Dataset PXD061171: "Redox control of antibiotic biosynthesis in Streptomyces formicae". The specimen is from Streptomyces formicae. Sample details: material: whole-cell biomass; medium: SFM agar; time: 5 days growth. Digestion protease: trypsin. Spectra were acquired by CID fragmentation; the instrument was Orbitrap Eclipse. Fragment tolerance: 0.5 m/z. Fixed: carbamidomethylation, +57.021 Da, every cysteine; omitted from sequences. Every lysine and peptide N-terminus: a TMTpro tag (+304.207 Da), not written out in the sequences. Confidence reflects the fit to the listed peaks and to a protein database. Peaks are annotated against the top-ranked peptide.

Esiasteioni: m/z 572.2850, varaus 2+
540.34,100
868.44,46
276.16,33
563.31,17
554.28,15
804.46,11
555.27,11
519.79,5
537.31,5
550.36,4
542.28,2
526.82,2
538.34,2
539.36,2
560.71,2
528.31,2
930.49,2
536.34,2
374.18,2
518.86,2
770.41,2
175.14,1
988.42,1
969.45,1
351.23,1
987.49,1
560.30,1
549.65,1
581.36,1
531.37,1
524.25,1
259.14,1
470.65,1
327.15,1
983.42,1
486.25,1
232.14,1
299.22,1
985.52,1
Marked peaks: y_2 +TR = 276.16 | b_5 = 868.44 | y_5 or b_2-H2O = 563.31
Ranked matches: {"M[Oxidation]ETADTR": "98%"}
Formula: C39[13C]7H79N11[15N]2O18S
Mass error: -0.7 ppm
Explained intensity: 33%
Backbone bonds with an ion: 1 of 6
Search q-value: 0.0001
Precursor neutral mass: 1142.555 Da